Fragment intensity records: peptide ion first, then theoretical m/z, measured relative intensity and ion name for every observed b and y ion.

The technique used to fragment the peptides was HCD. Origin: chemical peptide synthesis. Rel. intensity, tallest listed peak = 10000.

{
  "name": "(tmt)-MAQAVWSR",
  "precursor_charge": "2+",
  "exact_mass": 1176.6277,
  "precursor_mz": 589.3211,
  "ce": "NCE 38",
  "data": [[175.119,7900,"y1"],[262.151,1400,"y2"],[361.211,3899,"b1"],[432.248,2400,"b2"],[448.230,1200,"y3"],[547.299,700,"y4"],[560.306,5200,"b3"],[618.336,1400,"y5"],[631.344,10000,"b4"],[730.412,7700,"b5"],[746.394,1000,"y6"],[817.432,3301,"y7"],[916.491,1000,"b6"]]
}

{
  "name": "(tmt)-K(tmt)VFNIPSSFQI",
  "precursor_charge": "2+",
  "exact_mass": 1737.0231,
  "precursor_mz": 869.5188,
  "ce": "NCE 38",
  "data": [[132.102,294,"y1"],[260.160,1029,"y2"],[407.229,294,"y3"],[530.850,10000,"b5^2"],[579.376,441,"b6^2"],[587.428,3087,"b1"],[622.892,2500,"b7^2"],[666.408,2059,"b8^2"],[678.346,1029,"y6"],[686.497,1470,"b2"],[739.942,588,"b9^2"],[803.971,294,"b10^2"],[833.565,1029,"b3"],[947.608,6615,"b4"],[1060.692,3234,"b5"],[1244.777,294,"b7"],[1331.809,294,"b8"]]
}

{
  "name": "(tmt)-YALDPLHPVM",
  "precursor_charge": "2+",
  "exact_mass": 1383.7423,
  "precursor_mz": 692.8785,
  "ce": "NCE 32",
  "data": [[249.127,500,"y2"],[346.180,3101,"y3"],[393.234,500,"b1"],[464.271,600,"b2"],[483.238,600,"y4"],[520.292,2000,"b7^2"],[568.819,500,"b8^2"],[577.355,800,"b3"],[618.353,600,"b9^2"],[692.382,10000,"b4"],[789.434,1100,"b5"],[902.518,7900,"b6"],[1039.577,3101,"b7"]]
}

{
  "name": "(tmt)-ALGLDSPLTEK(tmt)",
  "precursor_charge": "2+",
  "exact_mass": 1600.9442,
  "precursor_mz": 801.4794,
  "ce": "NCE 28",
  "data": [[301.207,2900,"b1"],[376.276,3000,"y1"],[414.291,3201,"b2"],[471.313,1400,"b3"],[505.318,1100,"y2"],[584.397,2200,"b4"],[606.366,1300,"y3"],[651.379,600,"y10^2"],[699.424,10000,"b5"],[786.456,3000,"b6"],[816.503,3301,"y5"],[903.535,8901,"y6"],[996.593,500,"b8"],[1018.562,2200,"y7"],[1188.667,2300,"y9"],[1226.683,1000,"b10"],[1301.751,1801,"y10"]]
}

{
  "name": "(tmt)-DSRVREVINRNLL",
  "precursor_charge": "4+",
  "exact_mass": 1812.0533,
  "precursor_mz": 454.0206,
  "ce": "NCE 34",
  "data": [[132.102,300,"y1"],[294.669,100,"b3^2"],[324.852,200,"b6^3"],[345.197,6699,"b1"],[433.584,100,"b9^3"],[485.618,100,"b10^3"],[490.295,10000,"y12^3"],[523.632,100,"b11^3"],[613.372,200,"y10^2"],[629.373,400,"y5"],[742.457,200,"y6"],[841.525,100,"y7"]]
}

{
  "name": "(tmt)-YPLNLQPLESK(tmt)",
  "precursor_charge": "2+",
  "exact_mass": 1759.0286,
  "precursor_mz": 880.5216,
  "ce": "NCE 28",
  "data": [[376.276,1100,"y1"],[393.234,10000,"b1"],[463.308,2400,"y2"],[490.286,400,"b2"],[592.350,800,"y3"],[603.370,800,"b3"],[684.408,1899,"y10^2"],[705.434,200,"y4"],[717.413,1200,"b4"],[802.487,6699,"y5"],[830.497,1200,"b5"],[930.546,1300,"y6"],[958.556,2400,"b6"],[1043.630,500,"y7"],[1157.673,500,"y8"],[1168.693,200,"b8"],[1270.757,100,"y9"],[1297.735,400,"b9"],[1367.810,2600,"y10"]]
}

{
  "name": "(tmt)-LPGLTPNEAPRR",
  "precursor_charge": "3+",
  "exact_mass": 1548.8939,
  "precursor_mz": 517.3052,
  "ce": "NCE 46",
  "data": [[175.119,5601,"y1"],[214.640,400,"y3^2"],[250.159,900,"y4^2"],[314.680,100,"y5^2"],[343.254,10000,"b1"],[371.701,200,"y6^2"],[420.228,1200,"y7^2"],[428.273,800,"y3"],[440.307,700,"b2"],[470.752,200,"y8^2"],[497.328,7300,"b3"],[499.310,700,"y4"],[555.804,200,"y10^2"],[604.331,700,"y11^2"],[610.413,2300,"b4"],[628.353,300,"y5"],[711.460,600,"b5"],[742.395,400,"y6"],[808.513,100,"b6"],[839.448,1100,"y7"],[940.496,100,"y8"],[1110.601,100,"y10"]]
}

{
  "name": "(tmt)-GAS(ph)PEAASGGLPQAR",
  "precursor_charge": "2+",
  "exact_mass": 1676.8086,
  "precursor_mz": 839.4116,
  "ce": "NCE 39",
  "data": [[175.119,8901,"y1"],[246.156,1700,"y2"],[287.192,7100,"b1"],[358.229,6802,"b2"],[374.215,400,"y3"],[471.267,5898,"y4"],[525.227,500,"b3"],[577.302,300,"y12^2"],[584.352,800,"y5"],[641.373,1200,"y6"],[698.394,2100,"y7"],[751.323,700,"b5"],[785.426,2600,"y8"],[822.360,700,"b6"],[856.464,2700,"y9"],[927.501,4399,"y10"],[1056.543,800,"y11"],[1153.596,10000,"y12"],[1207.556,300,"b11"]]
}

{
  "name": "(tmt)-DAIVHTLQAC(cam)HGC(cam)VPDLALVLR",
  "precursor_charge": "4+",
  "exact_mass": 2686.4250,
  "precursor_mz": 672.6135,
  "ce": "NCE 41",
  "data": [[175.119,3333,"y1"],[288.203,1000,"y2"],[345.197,1333,"b1"],[383.226,3501,"b5^2"],[387.271,1000,"y3"],[416.234,4834,"b2"],[433.750,3999,"b6^2"],[448.782,333,"y8^2"],[490.292,1166,"b7^2"],[492.592,333,"b11^3"],[500.355,1500,"y4"],[511.600,1333,"b12^3"],[529.318,9668,"b3"],[554.322,3000,"b8^2"],[564.943,333,"b13^3"],[571.393,2666,"y5"],[589.840,2333,"b9^2"],[628.387,10000,"b4"],[669.856,1166,"b10^2"],[675.372,500,"y12^2"],[684.477,6665,"y6"],[765.446,1000,"b5"],[766.896,500,"b12^2"],[799.504,2167,"y7"],[846.911,333,"b13^2"],[866.493,333,"b6"],[896.556,8501,"y8"],[995.625,833,"y9"],[1155.655,500,"y10"],[1178.673,333,"b9"],[1212.677,1333,"y11"]]
}

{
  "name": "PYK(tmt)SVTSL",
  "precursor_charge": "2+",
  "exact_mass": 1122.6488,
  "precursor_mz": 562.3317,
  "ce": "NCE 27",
  "data": [[219.134,2400,"y2"],[261.123,1400,"b2"],[320.182,3701,"y3"],[353.210,3301,"b4^2"],[402.744,5200,"b5^2"],[453.268,10000,"b6^2"],[496.784,4900,"b7^2"],[506.282,2800,"y5"],[618.381,4700,"b3"],[705.413,1700,"b4"],[804.482,6299,"b5"],[863.540,2400,"y6"],[905.529,1200,"b6"]]
}